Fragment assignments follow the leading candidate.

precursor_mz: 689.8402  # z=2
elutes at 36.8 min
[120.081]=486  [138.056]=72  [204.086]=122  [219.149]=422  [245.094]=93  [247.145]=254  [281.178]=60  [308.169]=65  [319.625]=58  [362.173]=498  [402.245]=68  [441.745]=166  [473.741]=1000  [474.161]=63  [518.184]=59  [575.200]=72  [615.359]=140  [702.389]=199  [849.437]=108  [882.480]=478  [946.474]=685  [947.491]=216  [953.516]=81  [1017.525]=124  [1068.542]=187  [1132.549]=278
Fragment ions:
402.245	y4
615.359	y7
702.389	y8
849.437	y9
946.474	y10
473.741	y10^2+
1017.525	y11
1132.549	y12
247.145	b2
362.173	b3
882.480	y10-CH4SO
441.745	y10-CH4SO^2+
953.516	y11-CH4SO
1068.542	y12-CH4SO
219.149	a2
245.094	internal-PM[+15.9949]
120.081	imm(F)
Suggested sequence: FVDAPM[+15.9949]SGGVVGAR, 0.99
Chemical formula: C59H95N17O19S; Theoretical neutral mass: 1377.6711 Da; Precursor error: -3.8 ppm; Explained intensity: 87%; Source protein: 3-hydroxyisobutyrate dehydrogenase (AO090023000518, Q2UHA9); Residues: 177-190; Residues the ladder does not order: F1-V2, G8-V10, V11-R14

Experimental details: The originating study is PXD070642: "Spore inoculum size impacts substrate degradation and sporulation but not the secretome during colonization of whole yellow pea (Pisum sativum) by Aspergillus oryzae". Organisms in this study: Lathyrus oleraceus and Aspergillus oryzae RIB40. Sample conditions: material: aqueous extract of colonized pea; time: 7 days; medium: whole yellow pea (solid-state fermentation). The peptides result from digestion with trypsin. The data come from Orbitrap Exploris 480.